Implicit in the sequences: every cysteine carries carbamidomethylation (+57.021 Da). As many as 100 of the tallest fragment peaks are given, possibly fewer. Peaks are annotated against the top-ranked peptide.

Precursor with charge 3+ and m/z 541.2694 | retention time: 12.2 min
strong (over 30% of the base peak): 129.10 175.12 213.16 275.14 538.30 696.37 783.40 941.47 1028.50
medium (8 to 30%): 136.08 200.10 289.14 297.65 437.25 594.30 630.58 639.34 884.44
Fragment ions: y1 (175.12) | y3 (437.25) | y4 (538.30) | y5 (639.34) | y6 (696.37) | y7 (783.40) | y8 (884.44) | y9 (941.47) | y10 (1028.50) | b5 (594.30) | b5^2 (297.65) | b5-NH3^2 (289.14) | AQ internal (200.10) | immonium Y (136.08)
Top hit: KAQEHSGTSGTTYVR
P(correct): 0.99
Alternatives: none
Chemical formula: C67H108N22O25 | Calculated mass: 1620.7856 Da | Bond coverage: 9 of 14 | Protein match: Uncharacterized protein (DPMN_161497, A0A9D4ET55) | Residues: 86-100 | Neutral mass: 1620.786 Da

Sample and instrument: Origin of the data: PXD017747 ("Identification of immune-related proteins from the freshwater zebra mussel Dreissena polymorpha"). Biological source: Dreissena polymorpha. Hemolymph centrifuged into hemocytes (Tri-reagent extraction) and plasma (acetone precipitation); short SDS-PAGE migration, single band, trypsin digestion; nanoLC C18 90 min gradient, Q Exactive HF data-dependent Top20, spectral counting. Enzyme: trypsin. Instrument used: Q Exactive HF.